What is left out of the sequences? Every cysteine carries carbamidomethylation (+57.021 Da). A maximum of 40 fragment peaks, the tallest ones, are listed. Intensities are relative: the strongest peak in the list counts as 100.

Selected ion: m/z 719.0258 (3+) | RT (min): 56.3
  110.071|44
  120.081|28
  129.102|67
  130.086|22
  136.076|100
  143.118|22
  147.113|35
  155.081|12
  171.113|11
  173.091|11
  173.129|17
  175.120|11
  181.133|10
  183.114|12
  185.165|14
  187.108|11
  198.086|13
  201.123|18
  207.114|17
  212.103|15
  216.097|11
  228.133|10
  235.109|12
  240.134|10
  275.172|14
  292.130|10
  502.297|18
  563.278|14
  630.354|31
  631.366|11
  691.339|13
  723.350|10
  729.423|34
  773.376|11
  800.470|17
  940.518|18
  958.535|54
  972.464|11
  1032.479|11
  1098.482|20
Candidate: YAGSALQYEDVGTAVQNLQK [99%]
PTMs: none; Chemical formula: C94H147N25O33; Calculated mass: 2154.0593 Da; Mass error: -1.7 ppm; Measured neutral mass: 2154.056 Da
Assigned peaks: 136.076 Y immonium, 129.102 y1-H2O, 958.535 y9, 147.113 y1, 729.423 y6, 630.354 y5, 143.118 internal AV-CO, 130.086 y1-NH3, 1098.482 b10, 502.297 y4, 940.518 y9-H2O, 207.114 a2, 800.470 y7, 563.278 b6, 275.172 y2, 198.086 internal AGS-H2O, 691.339 b7, 235.109 b2, 155.081 internal TA-H2O, 171.113 internal AV, 216.097 internal AGS, 173.091 internal TA, 228.133 internal VQ, 292.130 b3

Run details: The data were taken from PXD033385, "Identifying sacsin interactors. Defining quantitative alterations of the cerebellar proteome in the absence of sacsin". The study's record names Homo sapiens and Mus musculus. Recorded for this sample: strain: C57BL/6; material: cerebellum; genotype: Sacs knockout; extract: whole tissue lysate (8 M urea); method: Orbitrap Exploris 480. Digestion was done with trypsin. Peptides were fragmented with HCD.